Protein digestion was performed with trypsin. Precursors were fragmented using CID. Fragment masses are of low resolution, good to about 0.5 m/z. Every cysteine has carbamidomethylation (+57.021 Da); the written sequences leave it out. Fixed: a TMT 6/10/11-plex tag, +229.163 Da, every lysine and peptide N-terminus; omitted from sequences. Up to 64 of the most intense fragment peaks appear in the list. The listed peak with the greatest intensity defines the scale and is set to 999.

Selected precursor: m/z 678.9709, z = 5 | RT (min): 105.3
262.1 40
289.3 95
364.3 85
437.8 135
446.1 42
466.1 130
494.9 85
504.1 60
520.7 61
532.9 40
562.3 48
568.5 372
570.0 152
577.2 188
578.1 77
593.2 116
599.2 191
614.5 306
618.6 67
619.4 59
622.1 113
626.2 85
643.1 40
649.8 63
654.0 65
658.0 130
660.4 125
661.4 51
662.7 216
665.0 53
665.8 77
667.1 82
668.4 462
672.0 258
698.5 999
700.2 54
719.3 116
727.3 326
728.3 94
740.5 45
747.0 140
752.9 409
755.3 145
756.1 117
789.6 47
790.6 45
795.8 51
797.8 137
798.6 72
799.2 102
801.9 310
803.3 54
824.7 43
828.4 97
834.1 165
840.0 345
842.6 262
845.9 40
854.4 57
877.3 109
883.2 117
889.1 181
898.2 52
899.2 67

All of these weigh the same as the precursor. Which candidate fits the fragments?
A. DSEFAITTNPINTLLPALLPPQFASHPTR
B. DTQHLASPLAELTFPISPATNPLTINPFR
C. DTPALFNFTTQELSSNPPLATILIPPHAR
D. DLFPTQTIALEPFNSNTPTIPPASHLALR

C
b and y ion matches: 6 for A, 6 for B, 23 for C and 2 for D.

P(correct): 0.99
Peak labels:
| m/z | ion |
|---|---|
| 577.2 | y5 |
| 289.3 | y5++ |
| 803.3 | y7 |
| 698.5 | y13++ |
| 755.3 | y14++ |
| 799.2 | y15++ |
| 842.6 | y16++ |
| 899.2 | y17++ |
| 719.3 | y20+++ |
| 752.9 | y21+++ |
| 801.9 | y22+++ |
| 840.0 | y23+++ |
| 446.1 | b2 |
| 614.5 | b4 |
| 727.3 | b5 |
| 568.5 | b8++ |
| 889.1 | b14-H2O++ or y24+++ |
| 578.1 | y5 M+1 |
| 728.3 | b5 M+1 |